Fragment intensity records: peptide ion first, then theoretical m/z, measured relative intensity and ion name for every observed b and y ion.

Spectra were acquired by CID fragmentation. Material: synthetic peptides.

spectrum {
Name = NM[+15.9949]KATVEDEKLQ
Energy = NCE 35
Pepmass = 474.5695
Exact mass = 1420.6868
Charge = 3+
mz | relative abundance | annotation
:-: | :-: | :-:
147.076 | 9 | y_1
259.153 | 3 | y_4++
260.160 | 12 | y_2
262.086 | 16 | b_2
281.636 | 6 | b_5++
316.666 | 41 | y_5++
331.171 | 22 | b_6++
381.187 | 16 | y_6++
388.255 | 19 | y_3
390.181 | 6 | b_3
395.692 | 56 | b_7++
430.722 | 12 | y_7++
453.205 | 53 | b_8++
461.218 | 6 | b_4
517.298 | 28 | y_4
517.727 | 12 | b_9++
562.265 | 16 | b_5
580.812 | 78 | y_10++
581.774 | 22 | b_10++
632.325 | 100 | y_5
638.316 | 62 | b_11++
654.329 | 19 | y_11++
661.334 | 41 | b_6
761.368 | 50 | y_6
790.376 | 9 | b_7
}

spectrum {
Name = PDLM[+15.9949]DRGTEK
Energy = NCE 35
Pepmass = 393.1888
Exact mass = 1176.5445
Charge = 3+
mz | relative abundance | annotation
:-: | :-: | :-:
147.113 | 9 | y_1
213.087 | 13 | b_2
295.666 | 9 | y_5++
326.171 | 3 | b_3
353.180 | 2 | y_6++
401.182 | 1 | b_7++
426.698 | 6 | y_7++
434.225 | 2 | y_4
451.705 | 10 | b_8++
473.206 | 2 | b_4
483.240 | 42 | y_8++
516.227 | 36 | b_9++
540.753 | 100 | y_9++
588.233 | 3 | b_5
590.326 | 3 | y_5
}

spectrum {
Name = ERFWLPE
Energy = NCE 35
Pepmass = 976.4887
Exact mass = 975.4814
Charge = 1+
mz | relative abundance | annotation
:-: | :-: | :-:
286.151 | 3 | b_2
358.197 | 2 | y_3
433.219 | 5 | b_3
619.299 | 19 | b_4
732.383 | 63 | b_5
829.436 | 18 | b_6
847.446 | 100 | y_6
}